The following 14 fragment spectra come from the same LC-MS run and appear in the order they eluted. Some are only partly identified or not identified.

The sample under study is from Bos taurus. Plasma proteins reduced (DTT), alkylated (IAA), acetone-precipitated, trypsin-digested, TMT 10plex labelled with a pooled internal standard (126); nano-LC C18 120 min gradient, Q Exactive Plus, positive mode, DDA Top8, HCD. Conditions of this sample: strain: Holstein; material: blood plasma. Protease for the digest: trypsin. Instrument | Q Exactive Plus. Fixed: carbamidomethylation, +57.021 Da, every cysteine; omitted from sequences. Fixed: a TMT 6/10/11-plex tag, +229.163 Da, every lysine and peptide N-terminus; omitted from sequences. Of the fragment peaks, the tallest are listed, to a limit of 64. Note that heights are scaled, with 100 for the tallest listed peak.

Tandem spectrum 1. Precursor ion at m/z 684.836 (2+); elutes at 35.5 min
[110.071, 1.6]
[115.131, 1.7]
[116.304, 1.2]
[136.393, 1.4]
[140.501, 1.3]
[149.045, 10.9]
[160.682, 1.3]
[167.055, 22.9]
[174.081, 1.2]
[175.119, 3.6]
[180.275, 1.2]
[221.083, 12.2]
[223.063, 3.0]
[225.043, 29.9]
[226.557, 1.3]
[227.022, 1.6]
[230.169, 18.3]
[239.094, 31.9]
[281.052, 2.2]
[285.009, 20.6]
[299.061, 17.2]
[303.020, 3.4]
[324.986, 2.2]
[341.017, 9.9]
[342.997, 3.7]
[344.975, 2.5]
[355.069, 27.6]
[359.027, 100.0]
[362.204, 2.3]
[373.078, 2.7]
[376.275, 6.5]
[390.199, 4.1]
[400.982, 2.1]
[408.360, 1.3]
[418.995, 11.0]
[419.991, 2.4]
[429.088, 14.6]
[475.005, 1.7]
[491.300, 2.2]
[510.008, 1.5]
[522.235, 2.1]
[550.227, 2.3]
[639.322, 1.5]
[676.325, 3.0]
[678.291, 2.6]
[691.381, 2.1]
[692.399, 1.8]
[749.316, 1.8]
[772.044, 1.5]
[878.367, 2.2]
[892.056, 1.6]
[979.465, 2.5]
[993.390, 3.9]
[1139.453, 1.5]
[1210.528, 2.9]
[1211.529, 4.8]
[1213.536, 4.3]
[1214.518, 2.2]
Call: CCQAEDK
How sure: 0.75
Peak annotations:
230.169 → tag ion
362.204 → a1
376.275 → y1
390.199 → b1
491.300 → y2
522.235 → a2
550.227 → b2
676.325 → precursor-NH3++
678.291 → b3
691.381 → y4
749.316 → b4
878.367 → b5
979.465 → y6
993.390 → b6

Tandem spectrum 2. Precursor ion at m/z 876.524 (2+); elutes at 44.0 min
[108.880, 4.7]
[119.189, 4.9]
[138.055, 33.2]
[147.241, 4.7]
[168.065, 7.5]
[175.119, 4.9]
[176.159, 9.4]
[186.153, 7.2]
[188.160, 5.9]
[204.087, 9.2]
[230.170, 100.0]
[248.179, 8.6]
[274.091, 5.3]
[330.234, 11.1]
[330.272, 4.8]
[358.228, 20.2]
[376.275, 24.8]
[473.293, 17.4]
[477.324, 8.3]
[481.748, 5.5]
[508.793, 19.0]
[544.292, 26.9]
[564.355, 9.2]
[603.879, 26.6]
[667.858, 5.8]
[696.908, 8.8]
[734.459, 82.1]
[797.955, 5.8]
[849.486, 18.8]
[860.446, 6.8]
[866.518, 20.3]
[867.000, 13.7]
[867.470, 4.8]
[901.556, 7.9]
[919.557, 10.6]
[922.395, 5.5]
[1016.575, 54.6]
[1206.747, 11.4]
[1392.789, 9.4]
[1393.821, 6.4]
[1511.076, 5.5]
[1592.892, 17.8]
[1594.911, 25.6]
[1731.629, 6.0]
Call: QADKN(deam)GISTK via the M+2 peak
How sure: 0.90
Peak annotations:
230.170 → tag ion
330.234 → a1
358.228 → b1
376.275 → y1
473.293 → internal DK
477.324 → y2
508.793 → b5++
544.292 → b3
564.355 → y3
603.879 → y7++
696.908 → y9++
734.459 → y5
849.486 → y6
866.518 → precursor-H2O++
867.000 → precursor-NH3++
901.556 → b4
1016.575 → b5
1206.747 → y7

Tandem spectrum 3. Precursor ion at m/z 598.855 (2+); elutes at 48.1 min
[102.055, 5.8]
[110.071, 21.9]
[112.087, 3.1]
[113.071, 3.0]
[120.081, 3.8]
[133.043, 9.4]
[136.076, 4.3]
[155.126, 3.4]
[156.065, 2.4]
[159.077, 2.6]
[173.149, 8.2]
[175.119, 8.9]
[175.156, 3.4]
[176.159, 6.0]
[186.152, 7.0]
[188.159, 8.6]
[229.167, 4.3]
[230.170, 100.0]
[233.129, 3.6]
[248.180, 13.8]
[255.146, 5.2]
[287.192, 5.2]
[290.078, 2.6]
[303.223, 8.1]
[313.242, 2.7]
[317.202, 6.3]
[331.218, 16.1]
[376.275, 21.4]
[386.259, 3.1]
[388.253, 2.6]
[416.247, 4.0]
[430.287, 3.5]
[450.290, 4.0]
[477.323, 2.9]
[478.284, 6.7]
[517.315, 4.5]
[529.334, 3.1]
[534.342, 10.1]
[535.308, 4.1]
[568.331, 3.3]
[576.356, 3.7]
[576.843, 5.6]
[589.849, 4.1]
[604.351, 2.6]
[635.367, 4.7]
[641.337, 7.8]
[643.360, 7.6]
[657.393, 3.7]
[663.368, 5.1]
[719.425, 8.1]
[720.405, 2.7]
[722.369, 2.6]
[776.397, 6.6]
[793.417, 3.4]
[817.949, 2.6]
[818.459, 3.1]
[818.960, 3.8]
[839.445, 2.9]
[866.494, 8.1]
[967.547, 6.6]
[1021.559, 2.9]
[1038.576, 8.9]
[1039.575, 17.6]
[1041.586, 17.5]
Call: TFGQGTK
How sure: 0.98
Peak annotations:
120.081 → imm(F)
230.170 → tag ion
303.223 → a1
331.218 → b1
376.275 → y1
450.290 → a2
477.323 → y2
478.284 → b2
517.315 → y3-NH3
534.342 → y3
535.308 → b3
589.849 → precursor-H2O++
635.367 → a4
663.368 → b4
719.425 → y5
866.494 → y6

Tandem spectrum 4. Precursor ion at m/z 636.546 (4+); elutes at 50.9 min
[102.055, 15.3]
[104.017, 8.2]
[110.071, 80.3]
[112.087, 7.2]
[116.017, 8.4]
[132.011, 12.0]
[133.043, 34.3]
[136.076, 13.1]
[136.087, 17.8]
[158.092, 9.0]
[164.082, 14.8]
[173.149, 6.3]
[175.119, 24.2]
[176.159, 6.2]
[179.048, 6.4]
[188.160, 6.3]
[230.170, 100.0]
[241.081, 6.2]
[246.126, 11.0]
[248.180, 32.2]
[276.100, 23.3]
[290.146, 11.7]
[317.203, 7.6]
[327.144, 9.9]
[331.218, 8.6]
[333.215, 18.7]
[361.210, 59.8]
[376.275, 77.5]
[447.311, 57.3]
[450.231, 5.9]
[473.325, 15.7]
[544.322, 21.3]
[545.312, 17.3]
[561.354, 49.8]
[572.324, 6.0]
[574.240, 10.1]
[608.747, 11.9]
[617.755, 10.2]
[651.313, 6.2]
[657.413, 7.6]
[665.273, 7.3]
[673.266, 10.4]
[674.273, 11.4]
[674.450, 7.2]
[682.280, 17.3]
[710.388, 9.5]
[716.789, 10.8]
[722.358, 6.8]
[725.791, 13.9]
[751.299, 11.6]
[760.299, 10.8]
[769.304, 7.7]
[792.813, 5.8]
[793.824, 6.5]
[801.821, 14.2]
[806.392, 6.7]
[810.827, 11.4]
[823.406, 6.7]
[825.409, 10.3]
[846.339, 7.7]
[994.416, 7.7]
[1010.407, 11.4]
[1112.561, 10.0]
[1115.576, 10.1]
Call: SLDECCH(ox)SESSTACLNAK
How sure: 0.75
Peak annotations:
102.055 → imm(E)
110.071 → imm(H)
133.043 → imm(C(cam))
230.170 → tag ion
317.203 → b1
376.275 → y1
447.311 → y2
544.322 → y3-NH3
545.312 → b3
561.354 → y3
574.240 → b7++
608.747 → b8-H2O++
617.755 → b8++
657.413 → y4-NH3
673.266 → b9-H2O++
682.280 → b9++
716.789 → b10-H2O++
725.791 → b10++
760.299 → b11-H2O++
769.304 → b11++
810.827 → b12-H2O++
846.339 → b13-H2O++
994.416 → b6

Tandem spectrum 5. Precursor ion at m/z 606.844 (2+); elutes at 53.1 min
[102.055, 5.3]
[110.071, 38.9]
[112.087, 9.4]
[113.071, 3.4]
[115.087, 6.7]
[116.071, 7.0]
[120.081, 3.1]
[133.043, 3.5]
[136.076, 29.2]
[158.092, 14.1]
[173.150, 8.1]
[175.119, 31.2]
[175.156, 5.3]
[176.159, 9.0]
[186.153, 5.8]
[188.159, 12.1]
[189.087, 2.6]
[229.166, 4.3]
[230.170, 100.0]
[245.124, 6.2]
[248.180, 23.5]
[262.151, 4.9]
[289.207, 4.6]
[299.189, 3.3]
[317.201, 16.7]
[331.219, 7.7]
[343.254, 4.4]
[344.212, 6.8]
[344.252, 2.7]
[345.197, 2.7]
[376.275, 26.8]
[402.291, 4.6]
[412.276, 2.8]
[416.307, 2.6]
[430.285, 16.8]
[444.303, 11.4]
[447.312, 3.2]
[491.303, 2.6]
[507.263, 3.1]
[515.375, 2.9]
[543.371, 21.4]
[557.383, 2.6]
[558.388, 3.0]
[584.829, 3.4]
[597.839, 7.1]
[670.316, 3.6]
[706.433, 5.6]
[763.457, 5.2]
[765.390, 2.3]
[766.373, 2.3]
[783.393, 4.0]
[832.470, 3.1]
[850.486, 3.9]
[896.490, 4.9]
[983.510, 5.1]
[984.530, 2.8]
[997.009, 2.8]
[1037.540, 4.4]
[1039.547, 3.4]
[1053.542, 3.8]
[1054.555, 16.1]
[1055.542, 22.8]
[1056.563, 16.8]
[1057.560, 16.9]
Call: TLVYGSTSR
How sure: 0.75
Peak annotations:
112.087 → imm(R-NH3)
136.076 → imm(Y)
158.092 → y1-NH3
175.119 → y1
230.170 → tag ion
245.124 → y2-NH3
262.151 → y2
331.219 → b1
416.307 → a2
444.303 → b2
515.375 → a3
543.371 → b3
597.839 → precursor-H2O++
670.316 → y6
706.433 → b4
763.457 → b5
832.470 → b6-H2O
850.486 → b6

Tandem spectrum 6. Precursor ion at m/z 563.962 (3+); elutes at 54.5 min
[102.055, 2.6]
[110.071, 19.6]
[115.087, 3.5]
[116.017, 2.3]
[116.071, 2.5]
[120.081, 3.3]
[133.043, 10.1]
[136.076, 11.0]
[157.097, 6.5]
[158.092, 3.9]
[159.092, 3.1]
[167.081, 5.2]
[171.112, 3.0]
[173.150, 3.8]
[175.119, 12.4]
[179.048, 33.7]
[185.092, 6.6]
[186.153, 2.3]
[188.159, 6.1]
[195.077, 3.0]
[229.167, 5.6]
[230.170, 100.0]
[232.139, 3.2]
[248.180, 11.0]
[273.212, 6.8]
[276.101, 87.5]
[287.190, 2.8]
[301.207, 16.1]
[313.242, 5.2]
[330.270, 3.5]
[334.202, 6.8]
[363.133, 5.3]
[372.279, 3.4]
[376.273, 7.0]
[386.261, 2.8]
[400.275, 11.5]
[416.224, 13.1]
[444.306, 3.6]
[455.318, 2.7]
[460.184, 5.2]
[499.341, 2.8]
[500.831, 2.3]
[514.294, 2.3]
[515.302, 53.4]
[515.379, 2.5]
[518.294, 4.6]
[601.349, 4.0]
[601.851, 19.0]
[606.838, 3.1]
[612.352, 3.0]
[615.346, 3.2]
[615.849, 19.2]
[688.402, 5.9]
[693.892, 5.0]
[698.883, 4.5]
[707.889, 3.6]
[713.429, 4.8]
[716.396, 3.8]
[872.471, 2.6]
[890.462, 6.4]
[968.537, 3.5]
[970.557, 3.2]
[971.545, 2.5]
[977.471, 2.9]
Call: AVDPTCKPSPC
How sure: 0.99
Peak annotations:
133.043 → imm(C(cam))
157.097 → internal PS-CO
167.081 → internal PS-H2O
179.048 → y1
185.092 → internal PS
230.170 → tag ion
273.212 → a1
276.101 → y2
301.207 → b1
363.133 → y3
372.279 → a2
400.275 → b2
455.318 → internal KP
460.184 → y4
515.302 → b3
518.294 → internal CK
606.838 → b7-H2O++
612.352 → b4
615.346 → internal CKP
615.849 → b7++
698.883 → b9-H2O++
707.889 → b9++
716.396 → internal PTCK
977.471 → y6

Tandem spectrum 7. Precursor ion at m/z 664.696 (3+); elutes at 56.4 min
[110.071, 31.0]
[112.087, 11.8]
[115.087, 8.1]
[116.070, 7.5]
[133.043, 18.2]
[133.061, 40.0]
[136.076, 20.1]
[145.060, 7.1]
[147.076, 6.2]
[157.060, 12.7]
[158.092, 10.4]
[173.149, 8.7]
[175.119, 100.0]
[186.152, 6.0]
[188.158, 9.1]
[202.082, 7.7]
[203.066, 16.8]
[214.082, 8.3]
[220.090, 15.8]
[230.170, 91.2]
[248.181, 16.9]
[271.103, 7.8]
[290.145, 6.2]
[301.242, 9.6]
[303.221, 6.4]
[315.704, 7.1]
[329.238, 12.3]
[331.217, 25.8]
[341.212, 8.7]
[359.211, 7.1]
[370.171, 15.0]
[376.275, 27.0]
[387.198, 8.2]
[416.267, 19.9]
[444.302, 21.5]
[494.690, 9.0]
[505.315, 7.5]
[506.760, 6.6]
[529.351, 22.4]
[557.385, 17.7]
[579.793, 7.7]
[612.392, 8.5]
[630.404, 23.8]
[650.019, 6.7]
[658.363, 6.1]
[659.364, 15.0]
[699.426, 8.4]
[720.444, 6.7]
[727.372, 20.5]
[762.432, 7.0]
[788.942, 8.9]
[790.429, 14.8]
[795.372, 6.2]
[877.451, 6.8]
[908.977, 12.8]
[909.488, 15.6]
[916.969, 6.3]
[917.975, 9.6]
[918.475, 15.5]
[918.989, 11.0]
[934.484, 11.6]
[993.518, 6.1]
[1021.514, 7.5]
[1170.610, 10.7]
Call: unknown

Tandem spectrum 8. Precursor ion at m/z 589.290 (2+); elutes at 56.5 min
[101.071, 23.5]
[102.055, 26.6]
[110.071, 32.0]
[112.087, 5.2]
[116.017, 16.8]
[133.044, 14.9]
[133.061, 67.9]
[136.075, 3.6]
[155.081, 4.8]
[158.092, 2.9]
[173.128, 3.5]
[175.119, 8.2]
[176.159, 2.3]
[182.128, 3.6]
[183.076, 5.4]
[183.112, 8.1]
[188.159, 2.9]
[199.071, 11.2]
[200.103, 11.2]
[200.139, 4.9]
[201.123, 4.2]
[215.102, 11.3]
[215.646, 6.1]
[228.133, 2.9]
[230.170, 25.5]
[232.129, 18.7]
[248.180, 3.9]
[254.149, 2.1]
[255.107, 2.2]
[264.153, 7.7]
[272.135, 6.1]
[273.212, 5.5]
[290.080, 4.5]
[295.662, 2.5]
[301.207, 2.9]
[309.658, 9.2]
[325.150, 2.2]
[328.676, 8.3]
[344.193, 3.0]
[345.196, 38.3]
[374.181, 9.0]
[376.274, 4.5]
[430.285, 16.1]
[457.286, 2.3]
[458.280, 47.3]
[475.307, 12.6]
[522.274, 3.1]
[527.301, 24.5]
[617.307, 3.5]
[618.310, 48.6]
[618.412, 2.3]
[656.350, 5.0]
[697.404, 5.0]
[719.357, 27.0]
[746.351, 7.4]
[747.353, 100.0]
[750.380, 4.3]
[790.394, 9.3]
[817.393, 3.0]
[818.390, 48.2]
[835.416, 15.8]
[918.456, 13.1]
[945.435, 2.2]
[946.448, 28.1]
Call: DICEAQVN
How sure: 0.99
Peak annotations:
101.071 → imm(Q)
102.055 → imm(E)
133.044 → imm(C(cam))
133.061 → y1
200.103 → internal AQ
200.139 → internal QV-CO
215.102 → y2-NH3
228.133 → internal QV
230.170 → tag ion
232.129 → y2
290.080 → internal CE
345.196 → b1
430.285 → a2
458.280 → b2
618.310 → b3
719.357 → a4
747.353 → b4
790.394 → a5
818.390 → b5
918.456 → a6
946.448 → b6

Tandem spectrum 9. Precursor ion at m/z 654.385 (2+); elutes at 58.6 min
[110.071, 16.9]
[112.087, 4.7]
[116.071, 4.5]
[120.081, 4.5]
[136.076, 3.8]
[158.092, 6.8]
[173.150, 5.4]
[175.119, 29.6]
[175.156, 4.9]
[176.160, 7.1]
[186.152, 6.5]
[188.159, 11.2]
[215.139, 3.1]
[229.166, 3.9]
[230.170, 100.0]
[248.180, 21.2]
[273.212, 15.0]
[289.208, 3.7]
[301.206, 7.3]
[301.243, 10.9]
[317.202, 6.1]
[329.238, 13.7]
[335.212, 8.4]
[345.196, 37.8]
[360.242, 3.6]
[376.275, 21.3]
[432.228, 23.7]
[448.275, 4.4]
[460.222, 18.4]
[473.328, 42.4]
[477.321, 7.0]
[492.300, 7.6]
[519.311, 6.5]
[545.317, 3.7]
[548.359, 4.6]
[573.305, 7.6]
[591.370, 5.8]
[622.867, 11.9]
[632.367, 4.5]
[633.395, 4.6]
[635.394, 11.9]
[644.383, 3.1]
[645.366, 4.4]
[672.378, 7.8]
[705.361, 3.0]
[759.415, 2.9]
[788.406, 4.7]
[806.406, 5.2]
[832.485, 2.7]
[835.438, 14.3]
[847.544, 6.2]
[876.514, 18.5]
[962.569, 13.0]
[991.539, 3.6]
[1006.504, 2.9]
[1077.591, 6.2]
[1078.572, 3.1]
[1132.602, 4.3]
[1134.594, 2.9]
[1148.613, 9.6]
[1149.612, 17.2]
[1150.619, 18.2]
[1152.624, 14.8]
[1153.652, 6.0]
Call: VYVEDPK
How sure: 0.95
Peak annotations:
136.076 → imm(Y)
230.170 → tag ion
301.243 → a1
329.238 → b1
376.275 → y1
473.328 → y2
492.300 → b2
591.370 → b3
835.438 → b5

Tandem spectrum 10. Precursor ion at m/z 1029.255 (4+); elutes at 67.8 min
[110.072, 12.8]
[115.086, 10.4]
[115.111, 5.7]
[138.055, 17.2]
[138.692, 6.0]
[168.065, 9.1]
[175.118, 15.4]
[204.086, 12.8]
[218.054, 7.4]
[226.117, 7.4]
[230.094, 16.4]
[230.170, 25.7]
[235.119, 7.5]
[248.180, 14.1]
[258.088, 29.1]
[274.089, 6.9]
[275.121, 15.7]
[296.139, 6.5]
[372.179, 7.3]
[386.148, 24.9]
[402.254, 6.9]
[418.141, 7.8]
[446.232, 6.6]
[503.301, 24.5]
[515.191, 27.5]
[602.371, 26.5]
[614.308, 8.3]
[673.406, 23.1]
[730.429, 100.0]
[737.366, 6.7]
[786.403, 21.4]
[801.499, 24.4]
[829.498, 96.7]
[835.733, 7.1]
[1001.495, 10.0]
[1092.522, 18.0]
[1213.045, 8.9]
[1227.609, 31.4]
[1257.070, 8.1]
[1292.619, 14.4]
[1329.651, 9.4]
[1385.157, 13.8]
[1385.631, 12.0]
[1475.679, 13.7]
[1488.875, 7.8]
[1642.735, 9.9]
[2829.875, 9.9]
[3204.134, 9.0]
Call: ATTVAGVPCQEWAAQEPHHHSIFTPETNPQSGLER via the M+2 peak
How sure: 0.80
Peak annotations:
110.072 → imm(H)
175.118 → y1
226.117 → internal PQ
230.094 → internal PC-CO
230.170 → tag ion
235.119 → internal PH
258.088 → internal PC
372.179 → internal PHH
386.148 → internal PCQ
402.254 → b2
418.141 → internal CQE
503.301 → b3
515.191 → internal PCQE
602.371 → b4
614.308 → y11++
673.406 → b5
730.429 → b6
786.403 → y7
801.499 → a7
829.498 → b7
1001.495 → y9
1092.522 → y19++
1227.609 → y11
1385.157 → y24++

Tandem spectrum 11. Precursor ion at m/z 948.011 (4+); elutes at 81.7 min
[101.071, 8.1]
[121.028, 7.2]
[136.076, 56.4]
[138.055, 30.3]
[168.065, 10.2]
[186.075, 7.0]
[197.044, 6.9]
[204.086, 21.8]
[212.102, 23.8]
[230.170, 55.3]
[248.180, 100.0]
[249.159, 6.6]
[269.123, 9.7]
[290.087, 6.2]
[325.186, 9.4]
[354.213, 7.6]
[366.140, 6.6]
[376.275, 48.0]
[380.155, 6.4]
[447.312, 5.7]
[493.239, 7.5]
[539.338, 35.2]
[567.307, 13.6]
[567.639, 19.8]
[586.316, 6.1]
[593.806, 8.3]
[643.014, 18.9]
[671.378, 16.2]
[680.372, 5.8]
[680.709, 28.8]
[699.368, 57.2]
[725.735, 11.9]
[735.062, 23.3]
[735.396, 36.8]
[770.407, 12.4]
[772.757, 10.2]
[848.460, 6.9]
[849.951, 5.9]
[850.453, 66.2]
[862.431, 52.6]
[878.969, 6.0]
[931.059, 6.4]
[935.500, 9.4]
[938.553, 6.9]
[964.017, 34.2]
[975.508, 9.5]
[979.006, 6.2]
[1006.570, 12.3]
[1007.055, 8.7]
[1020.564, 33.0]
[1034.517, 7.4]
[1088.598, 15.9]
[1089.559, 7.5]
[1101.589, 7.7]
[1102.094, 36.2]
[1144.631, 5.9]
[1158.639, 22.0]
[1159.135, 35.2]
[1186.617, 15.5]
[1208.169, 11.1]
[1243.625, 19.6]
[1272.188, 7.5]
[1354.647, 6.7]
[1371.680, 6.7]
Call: DKSKSQVSLSLSSVTTEDTATYYCAK via the M+3 peak
How sure: 0.40
Alternative assignments: DKSKSQ(deam)VSLSLSSVTTEDTATYYCAK via the M+2 peak 0.15
Peak annotations, taking the likeliest candidate:
101.071 → imm(Q)
136.076 → imm(Y)
230.170 → tag ion
376.275 → y1
447.312 → y2
770.407 → y4
1034.517 → y6

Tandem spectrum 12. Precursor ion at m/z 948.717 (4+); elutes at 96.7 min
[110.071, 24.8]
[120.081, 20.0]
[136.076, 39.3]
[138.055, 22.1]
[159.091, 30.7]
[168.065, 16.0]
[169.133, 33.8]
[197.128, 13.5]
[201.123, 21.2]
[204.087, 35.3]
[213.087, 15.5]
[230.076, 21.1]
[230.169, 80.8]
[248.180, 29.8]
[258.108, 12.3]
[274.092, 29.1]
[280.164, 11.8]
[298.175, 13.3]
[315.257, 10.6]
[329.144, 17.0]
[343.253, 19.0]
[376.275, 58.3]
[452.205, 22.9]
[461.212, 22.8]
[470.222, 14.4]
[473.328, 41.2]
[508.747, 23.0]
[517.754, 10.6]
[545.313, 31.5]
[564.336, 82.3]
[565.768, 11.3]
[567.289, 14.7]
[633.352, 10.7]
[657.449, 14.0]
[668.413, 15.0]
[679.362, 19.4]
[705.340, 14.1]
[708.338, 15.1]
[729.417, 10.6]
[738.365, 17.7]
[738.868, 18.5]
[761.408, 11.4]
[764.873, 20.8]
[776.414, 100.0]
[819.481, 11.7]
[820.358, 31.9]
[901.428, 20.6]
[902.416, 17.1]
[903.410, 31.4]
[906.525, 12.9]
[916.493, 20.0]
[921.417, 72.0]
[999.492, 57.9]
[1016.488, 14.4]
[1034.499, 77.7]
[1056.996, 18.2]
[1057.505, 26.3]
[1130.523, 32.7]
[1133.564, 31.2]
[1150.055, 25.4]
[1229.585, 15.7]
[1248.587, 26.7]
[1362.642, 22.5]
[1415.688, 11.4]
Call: SLDCDTLVDNISVDPVTGDLWVGCH(ox)PNGMK via the M+3 peak
How sure: 0.35
Alternative assignments: SLDCDTLVDNISVDPVTGDLWVGCHP(ox)NGMK via the M+3 peak 0.20; SLDCDTLVDNISVDPVTGDLW(ox)VGCHPNGMK via the M+3 peak 0.20; SLDCDTLVDNISVDP(ox)VTGDLWVGCHPNGMK via the M+3 peak 0.15
Peak annotations, taking the likeliest candidate:
110.071 → imm(H)
159.091 → imm(W)
230.169 → tag ion
280.164 → internal PVT-H2O
298.175 → internal PVT
329.144 → internal VDN
376.275 → y1
470.222 → internal PVTGD
545.313 → b3
564.336 → y3
705.340 → b4
820.358 → b5
903.410 → b6-H2O
921.417 → b6
1016.488 → b7-H2O
1034.499 → b7
1133.564 → b8
1248.587 → b9
1362.642 → b10

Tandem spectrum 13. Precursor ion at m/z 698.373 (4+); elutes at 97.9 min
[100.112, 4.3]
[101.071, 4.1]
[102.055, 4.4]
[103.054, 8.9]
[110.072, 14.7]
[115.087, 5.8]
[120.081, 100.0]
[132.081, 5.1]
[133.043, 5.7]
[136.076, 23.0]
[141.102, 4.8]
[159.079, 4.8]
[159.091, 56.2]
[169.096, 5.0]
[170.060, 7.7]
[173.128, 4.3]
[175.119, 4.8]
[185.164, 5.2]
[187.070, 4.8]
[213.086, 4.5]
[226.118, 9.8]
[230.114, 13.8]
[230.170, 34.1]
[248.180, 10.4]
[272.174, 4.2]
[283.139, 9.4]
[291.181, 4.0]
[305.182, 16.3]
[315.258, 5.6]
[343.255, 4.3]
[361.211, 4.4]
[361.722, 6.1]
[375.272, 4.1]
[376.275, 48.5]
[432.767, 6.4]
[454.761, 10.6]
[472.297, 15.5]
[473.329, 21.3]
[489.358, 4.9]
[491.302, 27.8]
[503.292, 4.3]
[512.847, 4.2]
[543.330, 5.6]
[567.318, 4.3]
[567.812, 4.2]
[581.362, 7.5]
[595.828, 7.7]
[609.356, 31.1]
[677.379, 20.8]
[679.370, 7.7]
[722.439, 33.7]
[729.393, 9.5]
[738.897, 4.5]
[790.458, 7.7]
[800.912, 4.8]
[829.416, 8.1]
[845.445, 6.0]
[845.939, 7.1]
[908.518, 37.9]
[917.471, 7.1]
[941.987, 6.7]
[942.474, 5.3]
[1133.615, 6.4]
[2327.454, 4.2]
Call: IEHLWPQGPSTVDAAFLWDK with a sodium ion in place of a proton (+21.982 Da); the site is not settled
How sure: 0.90
Peak annotations:
101.071 → imm(Q)
102.055 → imm(E)
110.072 → imm(H)
120.081 → imm(F)
159.091 → imm(W)
226.118 → internal PQ
230.170 → tag ion
283.139 → internal PQG
305.182 → b3++
315.258 → a1
343.255 → b1
361.722 → b4++
376.275 → y1
454.761 → b5++
472.297 → b2
491.302 → y2
503.292 → b6++
567.318 → b7++
581.362 → a3
595.828 → b8++
609.356 → b3
677.379 → y3
722.439 → b4
729.393 → b11-H2O++
790.458 → y4
800.912 → y12++
829.416 → y13++
908.518 → b5
941.987 → y15++
1133.615 → b7

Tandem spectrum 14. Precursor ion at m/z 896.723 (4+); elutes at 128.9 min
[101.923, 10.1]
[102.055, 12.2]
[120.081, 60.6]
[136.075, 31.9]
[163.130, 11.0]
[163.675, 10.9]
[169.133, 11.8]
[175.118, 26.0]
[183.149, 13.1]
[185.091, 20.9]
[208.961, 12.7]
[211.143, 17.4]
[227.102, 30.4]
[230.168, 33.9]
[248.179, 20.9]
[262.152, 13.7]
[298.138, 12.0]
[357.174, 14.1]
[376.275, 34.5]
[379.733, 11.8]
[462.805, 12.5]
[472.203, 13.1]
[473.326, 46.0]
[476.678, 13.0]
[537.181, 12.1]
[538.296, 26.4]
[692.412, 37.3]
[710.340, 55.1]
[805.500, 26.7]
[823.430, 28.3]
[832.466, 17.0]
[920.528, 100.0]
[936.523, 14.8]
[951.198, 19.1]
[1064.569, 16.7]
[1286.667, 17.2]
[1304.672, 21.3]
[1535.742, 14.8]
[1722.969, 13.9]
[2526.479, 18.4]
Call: TFTLLDPEASPLTTAFLN(deam)GALDGALLGDYLSR via the M+1 peak
How sure: 0.90
Peak annotations:
102.055 → imm(E)
120.081 → imm(F)
136.075 → imm(Y)
175.118 → y1
183.149 → internal PL-CO
185.091 → internal SP
211.143 → internal PL
227.102 → internal PE
230.168 → tag ion
262.152 → y2
298.138 → internal PEA
357.174 → internal LN(deam)GA
538.296 → y4
692.412 → b4
710.340 → y6
805.500 → b5
823.430 → y7
920.528 → b6
936.523 → y8
1064.569 → y10
1286.667 → b10-H2O
1304.672 → b10
1535.742 → y15